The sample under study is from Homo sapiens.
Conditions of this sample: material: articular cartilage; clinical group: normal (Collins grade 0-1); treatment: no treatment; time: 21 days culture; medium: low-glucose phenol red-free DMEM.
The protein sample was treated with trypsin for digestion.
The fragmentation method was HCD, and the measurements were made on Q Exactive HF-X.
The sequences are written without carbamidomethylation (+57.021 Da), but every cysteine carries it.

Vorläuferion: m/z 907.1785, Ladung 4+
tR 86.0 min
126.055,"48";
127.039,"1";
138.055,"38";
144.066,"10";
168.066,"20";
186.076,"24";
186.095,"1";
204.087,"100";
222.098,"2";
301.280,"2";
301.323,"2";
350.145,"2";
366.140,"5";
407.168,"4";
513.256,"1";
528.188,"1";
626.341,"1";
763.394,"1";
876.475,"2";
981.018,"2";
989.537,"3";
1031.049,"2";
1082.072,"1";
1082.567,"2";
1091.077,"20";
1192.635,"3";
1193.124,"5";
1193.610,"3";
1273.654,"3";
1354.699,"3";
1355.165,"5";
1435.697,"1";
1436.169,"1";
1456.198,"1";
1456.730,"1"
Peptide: NSFNISNLLVLHLSHNR plus an N-glycan near 1648 Da; its composition is open - 0.90
Assignments: ox HexNAc fragment (138.055) | ox HexNAc fragment (144.066) | ox HexNAc-2H2O (168.066) | ox HexNAc-H2O (186.076) | ox HexNAc (204.087) | ox HexHexNAc (366.140) | y4 (513.256) | ox Hex2HexNAc (528.188) | y5 (626.341) | y6 (763.394) | y7 (876.475) | Y0 2+ (989.537) | Y1 2+ (1091.077) | Y2 2+ (1192.635) | Y3 2+ (1273.654) | Y5 2+ (1435.697)